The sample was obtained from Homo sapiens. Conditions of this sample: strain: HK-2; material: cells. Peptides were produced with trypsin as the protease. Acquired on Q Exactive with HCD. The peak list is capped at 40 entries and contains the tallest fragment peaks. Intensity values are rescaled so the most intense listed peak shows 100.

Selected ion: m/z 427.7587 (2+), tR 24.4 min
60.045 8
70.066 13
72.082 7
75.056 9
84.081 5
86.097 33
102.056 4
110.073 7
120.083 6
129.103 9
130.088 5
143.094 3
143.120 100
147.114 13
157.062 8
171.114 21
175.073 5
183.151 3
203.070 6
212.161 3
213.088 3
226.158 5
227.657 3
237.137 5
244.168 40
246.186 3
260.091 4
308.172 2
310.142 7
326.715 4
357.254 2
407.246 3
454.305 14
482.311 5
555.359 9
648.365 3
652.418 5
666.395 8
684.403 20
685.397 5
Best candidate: GIETPLPK, 99%
Chemical formula: C39H67N9O12
Calculated monoisotopic mass: 853.4909 Da
Share of listed intensity explained: 73%
Cleavages seen: 6 of 7
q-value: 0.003
Organism: Homo sapiens
Observed mass: 853.503 Da
Order not fixed by the main ion series: G1-I2
Marked peaks:
a2: 143.120
y2: 244.168
imm. L/I: 86.097
b2: 171.114
y6: 684.403
y4: 454.305
imm. P: 70.066
y1: 147.114
y5: 555.359
y1-H2O: 129.103
y6-H2O: 666.395
y1-NH3: 130.088
y2-H2O: 226.158
imm. K-NH3: 84.081
imm. E: 102.056
y4^2: 227.657
y3: 357.254